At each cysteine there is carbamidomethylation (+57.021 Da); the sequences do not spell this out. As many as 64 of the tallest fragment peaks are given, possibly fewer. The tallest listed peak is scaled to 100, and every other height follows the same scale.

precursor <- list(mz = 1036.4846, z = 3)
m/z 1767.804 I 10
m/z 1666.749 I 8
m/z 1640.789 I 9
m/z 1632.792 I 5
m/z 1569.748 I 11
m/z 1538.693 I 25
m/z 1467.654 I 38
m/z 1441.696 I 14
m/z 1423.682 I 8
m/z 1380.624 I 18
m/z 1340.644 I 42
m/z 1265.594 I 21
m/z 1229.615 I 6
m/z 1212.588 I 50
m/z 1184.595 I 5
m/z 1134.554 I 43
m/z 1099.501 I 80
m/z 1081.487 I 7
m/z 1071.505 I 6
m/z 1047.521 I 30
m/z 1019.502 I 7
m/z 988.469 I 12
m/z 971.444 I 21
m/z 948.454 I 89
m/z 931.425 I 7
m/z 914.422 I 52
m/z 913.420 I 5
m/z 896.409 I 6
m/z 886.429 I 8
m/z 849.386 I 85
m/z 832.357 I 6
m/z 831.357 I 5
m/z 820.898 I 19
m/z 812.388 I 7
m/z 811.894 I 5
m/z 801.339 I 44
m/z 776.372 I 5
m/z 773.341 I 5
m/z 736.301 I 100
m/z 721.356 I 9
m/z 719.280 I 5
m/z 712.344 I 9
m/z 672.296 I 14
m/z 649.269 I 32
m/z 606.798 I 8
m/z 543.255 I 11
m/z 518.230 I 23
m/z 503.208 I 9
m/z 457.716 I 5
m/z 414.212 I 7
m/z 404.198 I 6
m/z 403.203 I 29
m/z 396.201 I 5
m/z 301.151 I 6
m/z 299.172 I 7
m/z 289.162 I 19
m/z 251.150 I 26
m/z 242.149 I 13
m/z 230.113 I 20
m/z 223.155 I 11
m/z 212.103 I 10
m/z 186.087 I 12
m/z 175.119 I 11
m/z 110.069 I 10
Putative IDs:
* HLYEEELGQLQTQASDMSVVLSMDNNR (confidence 99%)
Modifications: none
Calculated monoisotopic mass: 3106.4336 Da
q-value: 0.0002
Observed mass: 3106.432 Da
Assigned peaks: 110.069: H immonium | 175.119: y1 | 186.087: internal-GQ | 212.103: internal-QT-18 | 223.155: a2 | 230.113: internal-QT | 242.149: internal-QL | 251.150: b2 | 289.162: y2 | 299.172: internal-LGQ | 301.151: internal-TQA | 396.201: b3-18 | 403.203: y3 | 414.212: b3 | 457.716: b7(2+) | 518.230: y4 | 543.255: b4 | 606.798: b10(2+) | 649.269: y5 | 672.296: b5 | 712.344: b12-18(2+) | 719.280: y6-17 | 721.356: b12(2+) | 736.301: y6 | 773.341: a6 | 776.372: b13-18(2+) | 801.339: b6 | 811.894: b14-18(2+) | 812.388: b14-17(2+) | 820.898: b14(2+) | 832.357: y7-17 | 849.386: y7 | 886.429: a7 | 896.409: b7-18 | 913.420: b16-17(2+) | 914.422: b7 | 931.425: y8-17 | 948.454: y8 | 971.444: b8 | 1047.521: y9 | 1071.505: a9 | 1081.487: b9-18 | 1099.501: b9 | 1134.554: y10 | 1184.595: a10 | 1212.588: b10 | 1265.594: y11 | 1340.644: b11 | 1380.624: y12 | 1423.682: b12-18 | 1441.696: b12 | 1467.654: y13 | 1538.693: y14 | 1569.748: b13 | 1640.789: b14 | 1666.749: y15 | 1767.804: y16

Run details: The biological material was derived from Bos taurus. Recorded for this sample: strain: Holstein; material: rumen epithelium. The peptides come from proteins digested with trypsin. The spectra come from Q Exactive HF, and fragmentation was by HCD.